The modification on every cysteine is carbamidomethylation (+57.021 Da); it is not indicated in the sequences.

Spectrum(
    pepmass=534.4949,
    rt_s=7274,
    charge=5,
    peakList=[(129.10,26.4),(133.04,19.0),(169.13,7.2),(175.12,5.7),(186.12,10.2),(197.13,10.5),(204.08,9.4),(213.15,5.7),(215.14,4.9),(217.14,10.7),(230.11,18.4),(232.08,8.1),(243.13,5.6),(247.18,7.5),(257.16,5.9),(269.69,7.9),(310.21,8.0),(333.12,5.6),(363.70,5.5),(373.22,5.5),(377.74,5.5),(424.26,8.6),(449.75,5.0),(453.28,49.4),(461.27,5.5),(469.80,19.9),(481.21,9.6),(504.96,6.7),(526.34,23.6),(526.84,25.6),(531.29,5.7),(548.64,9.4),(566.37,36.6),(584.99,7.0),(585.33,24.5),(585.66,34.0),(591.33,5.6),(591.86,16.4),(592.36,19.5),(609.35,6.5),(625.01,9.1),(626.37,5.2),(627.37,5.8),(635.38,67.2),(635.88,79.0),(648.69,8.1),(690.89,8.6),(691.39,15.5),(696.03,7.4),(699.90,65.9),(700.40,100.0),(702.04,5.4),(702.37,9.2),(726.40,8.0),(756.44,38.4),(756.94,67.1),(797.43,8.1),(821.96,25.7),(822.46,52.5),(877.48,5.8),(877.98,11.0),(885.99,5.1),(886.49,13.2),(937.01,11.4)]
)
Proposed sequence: AGKPVICATQMLESMIK[Propionyl]KPRPTR (favoured) / AGKPVICATQMLESMIKK[Propionyl]PRPTR (outside chance)
The doubt is over which residue is modified.
Neutral mass: 2667.438 Da
Fragment annotation, assuming the first: imm(C(cam)) 133.04 | y1 175.12 | b3 257.16 | int(PVI) 310.21 | int(CAT) 333.12 | b7++ 363.70 | y3 373.22 | y6++ 377.74 | b9++ 449.75 | b5 453.28 | y7++ 469.80 | y8++ 526.34 | y8++ 13C 526.84 | b6 566.37 | y9++ 591.86 | y9++ 13C 592.36 | y5-NH3 609.35 | y5 626.37 | y10++ 635.38 | y10++ 13C 635.88 | y11-H2O++ 690.89 | y11++ 699.90 | y11++ 13C 700.40 | b7 726.40 | y12++ 756.44 | y12++ 13C 756.94 | b8 797.43 | y13++ 821.96 | y14-NH3++ 877.48 | y14-NH3++ 13C 877.98 | y14++ 885.99

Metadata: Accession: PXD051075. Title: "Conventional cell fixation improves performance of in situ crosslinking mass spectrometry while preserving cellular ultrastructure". Organisms in this study: Escherichia coli and Homo sapiens. Conditions of this sample: strain: A549; material: cells; treatment: 4% formaldehyde fixation; dose: 1 mM labeling reagent; time: 30 min labeling; medium: Ham's F-12K with 10% FBS. Proteins were subjected to digestion with trypsin. Measured on Orbitrap Eclipse (HCD).